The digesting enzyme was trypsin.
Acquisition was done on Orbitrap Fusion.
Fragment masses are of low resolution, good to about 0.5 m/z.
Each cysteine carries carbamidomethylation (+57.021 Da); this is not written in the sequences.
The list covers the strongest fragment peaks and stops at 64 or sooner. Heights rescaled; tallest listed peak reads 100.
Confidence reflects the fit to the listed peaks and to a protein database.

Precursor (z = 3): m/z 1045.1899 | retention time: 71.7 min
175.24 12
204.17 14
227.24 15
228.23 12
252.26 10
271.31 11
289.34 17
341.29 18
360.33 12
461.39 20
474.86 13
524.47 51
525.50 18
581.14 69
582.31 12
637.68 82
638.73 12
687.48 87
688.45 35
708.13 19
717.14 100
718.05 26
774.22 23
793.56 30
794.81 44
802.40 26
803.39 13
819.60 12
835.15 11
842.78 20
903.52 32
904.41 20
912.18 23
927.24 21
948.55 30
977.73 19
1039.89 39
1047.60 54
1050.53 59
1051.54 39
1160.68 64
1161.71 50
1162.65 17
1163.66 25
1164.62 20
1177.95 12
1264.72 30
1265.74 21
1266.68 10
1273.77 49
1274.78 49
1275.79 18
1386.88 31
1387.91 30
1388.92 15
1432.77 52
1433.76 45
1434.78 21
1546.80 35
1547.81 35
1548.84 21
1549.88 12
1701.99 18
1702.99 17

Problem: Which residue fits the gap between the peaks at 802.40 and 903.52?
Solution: Spacing 101.12 -> threonine (T), residue mass 101.05.

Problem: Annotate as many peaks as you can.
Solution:
717.14	y13++
687.48	y6
637.68	b11++
581.14	b10++
1160.68	b10
1050.53	y9
1047.60	b9
1432.77	y13
524.47	b9++
1161.71	b10 iso1
1273.77	b11
1274.78	b11 iso1
1433.76	y13 iso1
794.81	b14++
1051.54	y9 iso1
1546.80	y14
688.45	y6 iso1
1547.81	y14 iso1
903.52	y8
1386.88	b12
1264.72	y11
948.55	b8
802.40	y7
1163.66	y10
774.22	y14++
1265.74	y11 iso1
842.78	b15-H2O++
461.39	y4
1164.62	y10 iso1
904.41	y8 iso1
341.29	b3
1701.99	b15
1702.99	b15 iso1
289.34	y2
474.86	b8++
803.39	y7 iso1
360.33	y3
819.60	b7
175.24	y1
271.31	y2-H2O

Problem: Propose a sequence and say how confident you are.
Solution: ALREEGYEVILINSNPATIM(+15.99)TDPETANR
Chance of being right: 99%

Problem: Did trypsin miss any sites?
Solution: The missed-cleavage count is 1, with no cut after R3.

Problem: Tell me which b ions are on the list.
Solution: b3, b7, b8, b9, b10, b11, b12, b14 and b15.

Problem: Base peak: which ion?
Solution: The ion at m/z 717.14 is y13++, corresponding to the last 13 residues (PATIMTDPETANR), charge 2+.

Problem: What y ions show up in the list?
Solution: y1, y2, y3, y4, y6, y7, y8, y9, y10, y11, y13 and y14.